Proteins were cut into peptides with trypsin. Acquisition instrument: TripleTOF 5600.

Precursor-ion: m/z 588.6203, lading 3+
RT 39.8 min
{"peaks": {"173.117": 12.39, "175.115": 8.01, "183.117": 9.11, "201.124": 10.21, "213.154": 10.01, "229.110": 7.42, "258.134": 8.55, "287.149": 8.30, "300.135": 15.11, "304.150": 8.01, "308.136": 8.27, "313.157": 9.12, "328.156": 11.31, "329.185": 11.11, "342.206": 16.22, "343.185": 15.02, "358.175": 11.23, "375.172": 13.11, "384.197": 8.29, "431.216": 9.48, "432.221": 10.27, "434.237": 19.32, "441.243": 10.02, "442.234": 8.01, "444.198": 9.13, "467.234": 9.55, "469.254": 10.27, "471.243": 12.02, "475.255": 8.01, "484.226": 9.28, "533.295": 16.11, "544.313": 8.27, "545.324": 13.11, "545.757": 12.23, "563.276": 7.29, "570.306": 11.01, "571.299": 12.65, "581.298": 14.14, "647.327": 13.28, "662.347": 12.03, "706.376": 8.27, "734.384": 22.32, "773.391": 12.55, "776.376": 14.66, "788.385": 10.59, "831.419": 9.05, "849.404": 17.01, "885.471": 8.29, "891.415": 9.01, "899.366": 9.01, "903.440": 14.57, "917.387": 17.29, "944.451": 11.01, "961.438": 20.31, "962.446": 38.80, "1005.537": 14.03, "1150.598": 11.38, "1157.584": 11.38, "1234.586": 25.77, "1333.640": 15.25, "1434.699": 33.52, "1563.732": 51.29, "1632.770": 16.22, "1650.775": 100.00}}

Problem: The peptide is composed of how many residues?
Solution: Residue count: 17.

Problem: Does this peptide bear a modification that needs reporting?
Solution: No modification to report.

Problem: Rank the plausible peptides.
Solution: ISETVNDRDGGSVSATR - almost certain, 99%

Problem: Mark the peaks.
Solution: 434.237 y4, 734.384 y8, 849.404 y9, 1234.586 y12, 1333.640 y13, 1434.699 y14, 1563.732 y15, 1650.775 y16, 201.124 b2, 431.216 b4, 1632.770 y16-H2O

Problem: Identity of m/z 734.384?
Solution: Peak m/z 734.384 -> y8: the last 8 residues (GGSVSATR), charge 1+.

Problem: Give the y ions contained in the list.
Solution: y4, y8, y9, y12, y13, y14, y15 and y16.

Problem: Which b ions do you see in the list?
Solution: b2 and b4.